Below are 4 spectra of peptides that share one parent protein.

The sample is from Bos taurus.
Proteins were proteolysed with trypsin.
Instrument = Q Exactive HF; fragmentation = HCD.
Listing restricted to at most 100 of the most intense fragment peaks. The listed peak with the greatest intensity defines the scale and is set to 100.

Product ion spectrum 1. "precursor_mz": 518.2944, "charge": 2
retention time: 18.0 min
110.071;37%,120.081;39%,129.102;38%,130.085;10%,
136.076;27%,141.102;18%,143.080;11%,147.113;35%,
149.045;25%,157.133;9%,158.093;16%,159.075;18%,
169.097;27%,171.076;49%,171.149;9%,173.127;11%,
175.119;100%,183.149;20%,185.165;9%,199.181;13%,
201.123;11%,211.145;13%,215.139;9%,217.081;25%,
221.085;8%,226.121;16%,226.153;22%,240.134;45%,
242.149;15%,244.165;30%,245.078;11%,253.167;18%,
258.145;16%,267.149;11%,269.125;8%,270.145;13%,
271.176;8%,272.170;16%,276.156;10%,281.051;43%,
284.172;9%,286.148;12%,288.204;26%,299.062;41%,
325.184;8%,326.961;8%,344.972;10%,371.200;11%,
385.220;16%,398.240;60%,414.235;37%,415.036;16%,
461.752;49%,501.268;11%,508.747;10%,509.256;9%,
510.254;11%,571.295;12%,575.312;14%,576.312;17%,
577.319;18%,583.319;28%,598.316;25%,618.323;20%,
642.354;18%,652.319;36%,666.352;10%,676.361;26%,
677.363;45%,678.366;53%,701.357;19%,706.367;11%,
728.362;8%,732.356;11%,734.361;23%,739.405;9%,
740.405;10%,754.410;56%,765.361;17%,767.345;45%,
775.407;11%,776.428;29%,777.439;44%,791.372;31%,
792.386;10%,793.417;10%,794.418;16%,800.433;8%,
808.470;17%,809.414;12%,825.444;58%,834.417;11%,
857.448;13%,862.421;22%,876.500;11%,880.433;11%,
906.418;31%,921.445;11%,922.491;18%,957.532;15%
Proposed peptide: LPAGVAEPGPK - near certain
Labelled peaks: 147.113 = y_1 | 244.165 = y_2 | 398.240 = y_4 | 598.316 = y_6 | 754.410 = y_8 | 825.444 = y_9 | 922.491 = y_10 | 461.752 = y_10^2 | 211.145 = b_2 | 129.102 = y_1-H2O | 130.085 = y_1-NH3 | 226.153 = y_2-H2O | 510.254 = y_5-NH3 | 183.149 = a_2
Likely co-fragmented peptide: IRDWYQR/2 at m/z 518.77, with 175.119 = y_1 | 385.220 = b_3 | 571.295 = b_4 | 652.319 = y_4 | 734.361 = b_5 | 767.345 = y_5 | 862.421 = b_6

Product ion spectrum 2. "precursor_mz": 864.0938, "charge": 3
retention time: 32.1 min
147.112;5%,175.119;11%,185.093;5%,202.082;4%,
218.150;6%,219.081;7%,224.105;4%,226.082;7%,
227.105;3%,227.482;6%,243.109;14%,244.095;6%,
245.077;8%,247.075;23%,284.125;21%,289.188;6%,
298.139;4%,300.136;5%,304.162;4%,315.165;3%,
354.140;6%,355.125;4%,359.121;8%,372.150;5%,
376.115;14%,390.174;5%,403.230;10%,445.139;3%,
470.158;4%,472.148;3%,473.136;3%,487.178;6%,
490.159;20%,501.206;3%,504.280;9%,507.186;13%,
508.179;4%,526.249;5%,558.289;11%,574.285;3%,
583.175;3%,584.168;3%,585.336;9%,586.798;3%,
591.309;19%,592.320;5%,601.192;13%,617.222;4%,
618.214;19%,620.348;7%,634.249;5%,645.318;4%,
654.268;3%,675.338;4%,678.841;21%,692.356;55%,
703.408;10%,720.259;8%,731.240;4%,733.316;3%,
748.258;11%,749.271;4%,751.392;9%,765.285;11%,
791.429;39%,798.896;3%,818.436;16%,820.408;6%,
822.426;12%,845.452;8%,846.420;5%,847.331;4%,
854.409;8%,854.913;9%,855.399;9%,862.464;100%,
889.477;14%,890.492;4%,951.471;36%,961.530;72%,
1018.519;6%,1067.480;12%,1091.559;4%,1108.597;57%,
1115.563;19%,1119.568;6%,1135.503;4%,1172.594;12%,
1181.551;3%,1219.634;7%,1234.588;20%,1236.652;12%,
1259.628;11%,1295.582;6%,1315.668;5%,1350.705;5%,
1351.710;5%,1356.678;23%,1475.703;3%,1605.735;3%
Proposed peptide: VGIHGGVMAEPADPSGPEADSTQIVR - near certain
Labelled peaks: 175.119 = y_1 | 703.408 = y_6 | 818.436 = y_7 | 889.477 = y_8 | 1018.519 = y_9 | 1115.563 = y_10 | 558.289 = y_10^2 | 1172.594 = y_11 | 586.798 = y_11^2 | 1259.628 = y_12 | 1356.678 = y_13 | 678.841 = y_13^2 | 820.408 = y_16^2 | 620.348 = b_7 | 751.392 = b_8 | 822.426 = b_9 | 951.471 = b_10 | 1119.568 = b_12 | 1234.588 = b_13 | 1475.703 = b_16 | 1091.559 = a_12 | 284.125 = int(PAD) | 298.139 = int(AEP)

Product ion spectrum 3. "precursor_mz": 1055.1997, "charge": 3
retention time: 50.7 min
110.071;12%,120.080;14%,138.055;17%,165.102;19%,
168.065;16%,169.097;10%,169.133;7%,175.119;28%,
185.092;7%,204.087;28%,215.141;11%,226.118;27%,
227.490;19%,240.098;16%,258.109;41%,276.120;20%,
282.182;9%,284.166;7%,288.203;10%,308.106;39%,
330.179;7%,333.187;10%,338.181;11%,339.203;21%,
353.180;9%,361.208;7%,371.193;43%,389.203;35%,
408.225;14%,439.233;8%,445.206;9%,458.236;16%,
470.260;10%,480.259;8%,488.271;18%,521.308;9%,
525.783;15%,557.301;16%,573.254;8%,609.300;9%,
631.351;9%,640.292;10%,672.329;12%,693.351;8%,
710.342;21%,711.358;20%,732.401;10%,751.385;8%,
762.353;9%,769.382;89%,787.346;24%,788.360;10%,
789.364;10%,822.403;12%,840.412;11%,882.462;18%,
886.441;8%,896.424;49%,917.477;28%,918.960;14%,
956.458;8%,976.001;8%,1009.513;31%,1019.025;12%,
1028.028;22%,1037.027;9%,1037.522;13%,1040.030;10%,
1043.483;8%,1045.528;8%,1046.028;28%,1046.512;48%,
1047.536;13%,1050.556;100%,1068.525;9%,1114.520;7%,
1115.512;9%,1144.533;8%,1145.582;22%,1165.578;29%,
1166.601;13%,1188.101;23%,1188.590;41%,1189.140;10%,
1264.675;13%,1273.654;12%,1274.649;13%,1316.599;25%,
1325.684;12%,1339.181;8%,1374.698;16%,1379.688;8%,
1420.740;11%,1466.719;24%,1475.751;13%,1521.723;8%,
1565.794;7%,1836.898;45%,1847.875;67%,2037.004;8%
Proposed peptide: SSTLVEGDPQLSLPSSVSDVDPALPDVSSHK - near certain
Labelled peaks: 458.236 = y_4 | 557.301 = y_5 | 672.329 = y_6 | 769.382 = y_7 | 882.462 = y_8 | 1050.556 = y_10 | 525.783 = y_10^2 | 1165.578 = y_11 | 1264.675 = y_12 | 1379.688 = y_13 | 1466.719 = y_14 | 1565.794 = y_15 | 1836.898 = y_18 | 918.960 = y_18^2 | 2037.004 = y_20 | 1019.025 = y_20^2 | 1188.101 = y_23^2 | 276.120 = b_3 | 389.203 = b_4 | 488.271 = b_5 | 789.364 = b_8 | 751.385 = y_7-H2O | 258.109 = b_3-H2O | 371.193 = b_4-H2O | 470.260 = b_5-H2O | 361.208 = a_4 | 282.182 = int(PAL) | 339.203 = int(PQL) | 573.254 = int(PSSVSD) | 110.071 = H immonium

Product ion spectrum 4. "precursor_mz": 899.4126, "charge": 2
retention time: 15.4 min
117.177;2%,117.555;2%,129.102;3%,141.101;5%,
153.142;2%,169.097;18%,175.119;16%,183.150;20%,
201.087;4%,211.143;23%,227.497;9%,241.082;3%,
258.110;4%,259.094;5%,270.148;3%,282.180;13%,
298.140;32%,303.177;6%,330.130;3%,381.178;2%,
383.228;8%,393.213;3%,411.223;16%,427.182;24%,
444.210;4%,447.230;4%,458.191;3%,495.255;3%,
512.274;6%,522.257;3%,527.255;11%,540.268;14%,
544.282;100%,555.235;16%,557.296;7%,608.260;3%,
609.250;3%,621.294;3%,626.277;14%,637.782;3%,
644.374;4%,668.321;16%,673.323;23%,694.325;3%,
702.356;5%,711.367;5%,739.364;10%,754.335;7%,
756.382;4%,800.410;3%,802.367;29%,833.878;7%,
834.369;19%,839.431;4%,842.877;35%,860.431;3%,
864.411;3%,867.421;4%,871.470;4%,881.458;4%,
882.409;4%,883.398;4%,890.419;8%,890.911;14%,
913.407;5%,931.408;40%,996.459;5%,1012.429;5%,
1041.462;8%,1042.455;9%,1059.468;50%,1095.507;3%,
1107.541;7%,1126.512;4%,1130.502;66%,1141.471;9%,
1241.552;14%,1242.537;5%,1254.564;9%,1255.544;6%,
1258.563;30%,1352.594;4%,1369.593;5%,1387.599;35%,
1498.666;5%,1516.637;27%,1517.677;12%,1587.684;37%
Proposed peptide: LPAEEQAQEEEPGSQR - near certain
Labelled peaks: 175.119 = y_1 | 303.177 = y_2 | 447.230 = y_4 | 544.282 = y_5 | 673.323 = y_6 | 802.367 = y_7 | 931.408 = y_8 | 1059.468 = y_9 | 1130.502 = y_10 | 1258.563 = y_11 | 1387.599 = y_12 | 1516.637 = y_13 | 1587.684 = y_14 | 842.877 = y_15^2 | 211.143 = b_2 | 282.180 = b_3 | 411.223 = b_4 | 540.268 = b_5 | 668.321 = b_6 | 739.364 = b_7 | 867.421 = b_8 | 996.459 = b_9 | 527.255 = y_5-NH3 | 913.407 = y_8-H2O | 1041.462 = y_9-H2O | 1042.455 = y_9-NH3 | 1241.552 = y_11-NH3 | 1369.593 = y_12-H2O | 833.878 = y_15-H2O^2 | 834.369 = y_15-NH3^2 | 393.213 = b_4-H2O | 522.257 = b_5-H2O | 183.150 = a_2 | 383.228 = a_4 | 512.274 = a_5 | 711.367 = a_7 | 890.419 = precursor-H2O^2 | 890.911 = precursor-NH3^2 | 141.101 = int(PA-CO) | 169.097 = int(PA) | 201.087 = int(AE) | 241.082 = int(EE-H2O) | 258.110 = int(EQ) | 259.094 = int(EE) | 298.140 = int(PAE) | 330.130 = int(AEE) | 427.182 = int(PAEE) | 458.191 = int(AEEQ) | 626.277 = int(PAEEQA)

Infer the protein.
AHNAK nucleoprotein 2 (AHNAK2, A0A3Q1MK97).